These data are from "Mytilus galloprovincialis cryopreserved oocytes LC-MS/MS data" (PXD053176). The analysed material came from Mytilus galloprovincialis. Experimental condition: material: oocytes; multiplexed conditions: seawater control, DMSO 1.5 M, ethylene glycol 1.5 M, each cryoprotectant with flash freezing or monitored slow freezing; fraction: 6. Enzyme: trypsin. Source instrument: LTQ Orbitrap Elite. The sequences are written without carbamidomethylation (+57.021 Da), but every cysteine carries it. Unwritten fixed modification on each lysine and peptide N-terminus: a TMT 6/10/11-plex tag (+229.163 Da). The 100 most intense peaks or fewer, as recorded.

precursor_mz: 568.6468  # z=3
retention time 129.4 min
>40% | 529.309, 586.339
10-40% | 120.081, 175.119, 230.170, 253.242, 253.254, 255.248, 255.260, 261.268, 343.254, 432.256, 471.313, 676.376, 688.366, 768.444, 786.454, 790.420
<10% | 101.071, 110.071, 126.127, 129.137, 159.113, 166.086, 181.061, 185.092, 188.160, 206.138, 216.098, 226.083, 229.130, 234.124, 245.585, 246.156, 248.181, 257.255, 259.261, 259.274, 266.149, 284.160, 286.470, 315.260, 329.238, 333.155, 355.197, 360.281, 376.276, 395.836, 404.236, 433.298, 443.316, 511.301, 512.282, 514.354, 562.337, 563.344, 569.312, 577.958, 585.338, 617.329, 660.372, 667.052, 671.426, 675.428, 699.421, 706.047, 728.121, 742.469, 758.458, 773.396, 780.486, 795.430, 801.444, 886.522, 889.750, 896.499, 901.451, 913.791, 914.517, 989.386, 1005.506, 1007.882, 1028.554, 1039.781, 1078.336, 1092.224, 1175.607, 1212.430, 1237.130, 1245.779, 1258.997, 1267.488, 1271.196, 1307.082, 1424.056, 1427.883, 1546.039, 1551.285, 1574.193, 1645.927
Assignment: LQDISQNFPSVAR
P(correct): 0.99
Mods: only the fixed ones | Chemical formula: C72[13C]4H123N20[15N]O23 | Precursor error: -1.1 ppm | Explained intensity: 60% | Cleavages seen: 11 of 12 | Protein's organism: Mytilus galloprovincialis | Precursor neutral mass: 1702.919 Da | Residues whose order the peaks leave open: S10-V11
Ion assignments: 101.071 (immonium Q), 120.081 (immonium F), 126.127 (reporter ion), 129.137 (reporter ion), 175.119 (y1), 185.092 (int(PS)), 216.098 (int(SQ)), 229.130 (y2-NH3), 230.170 (intact tag), 246.156 (y2), 266.149 (int(PSV-H2O)), 284.160 (int(PSV)), 315.260 (a1), 343.254 (b1), 355.197 (int(PSVA)), 432.256 (y4), 443.316 (a2), 471.313 (b2), 511.301 (y5-H2O), 512.282 (y5-NH3), 529.309 (y5), 586.339 (b3), 671.426 (a4), 676.376 (y6), 699.421 (b4), 758.458 (a5), 768.444 (b5-H2O), 773.396 (y7-NH3), 786.454 (b5), 790.420 (y7), 886.522 (a6), 896.499 (b6-H2O), 901.451 (y8-NH3), 914.517 (b6), 1005.506 (y9), 1028.554 (b7)